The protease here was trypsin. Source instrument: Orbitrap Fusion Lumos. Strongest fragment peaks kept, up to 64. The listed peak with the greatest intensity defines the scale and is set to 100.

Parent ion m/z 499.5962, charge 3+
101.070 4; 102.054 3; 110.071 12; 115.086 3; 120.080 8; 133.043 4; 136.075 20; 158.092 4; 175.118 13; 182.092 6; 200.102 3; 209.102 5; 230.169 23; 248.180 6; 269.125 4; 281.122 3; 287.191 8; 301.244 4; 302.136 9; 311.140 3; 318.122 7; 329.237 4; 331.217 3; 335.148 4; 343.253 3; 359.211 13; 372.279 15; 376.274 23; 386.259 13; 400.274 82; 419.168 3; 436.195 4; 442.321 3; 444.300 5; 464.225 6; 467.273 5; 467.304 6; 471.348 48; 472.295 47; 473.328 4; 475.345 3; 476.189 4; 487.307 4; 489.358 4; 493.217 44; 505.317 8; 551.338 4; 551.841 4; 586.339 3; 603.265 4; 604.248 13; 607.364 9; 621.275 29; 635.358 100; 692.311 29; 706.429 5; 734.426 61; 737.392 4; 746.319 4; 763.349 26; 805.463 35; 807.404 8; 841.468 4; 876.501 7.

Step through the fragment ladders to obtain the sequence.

Precursor (3+) at m/z 499.5962: neutral mass 1495.767 Da.

y ladder, starting at 19.018 for water plus a proton, read from the C-terminus:
y1 175.118: +156.100 = R
y2 335.148: +160.030 = C(+57.02)
y3 436.195: +101.047 = T
y4 493.217: +57.022 = G
y5 621.275: +128.058 = Q
y6 692.311: +71.036 = A
y7 763.349: +71.038 = A
Remainder from the last y ion to MH+: 733.43 = an unread stretch

The b series is read from the N-terminus and starts from a proton (1.007):
b1 359.211: +358.204 = E with the terminal +229.16
b2 472.295: +113.084 = L/I
b3 635.358: +163.063 = Y
b4 734.426: +99.068 = V
b5 805.463: +71.037 = A
b6 876.501: +71.038 = A

The spectrum matches [+229.1629]-ELYVAAQGTC[+57.0215]R, whose calculated mass is 1495.766 Da. The masses do not tell L from I, so that choice is not read from the ladders.

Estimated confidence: almost certain, 99%
Annotated peaks:
635.358 → b3
734.426 → b4
472.295 → b2
493.217 → y4
805.463 → b5
621.275 → y5
692.311 → y6
763.349 → y7
230.169 → whole tag
136.075 → imm(Y)
604.248 → y5-NH3
175.118 → y1
359.211 → b1
607.364 → a3
302.136 → y5-H2O^2+
318.122 → y2-NH3
876.501 → b6
706.429 → a4
444.300 → a2
335.148 → y2
603.265 → y5-H2O
436.195 → y3
476.189 → y4-NH3
746.319 → y7-NH3
158.092 → y1-NH3
101.070 → imm(Q)
133.043 → imm(C(cam))
331.217 → a1
419.168 → y3-NH3
102.054 → imm(E)
311.140 → y5^2+
200.102 → AQ internal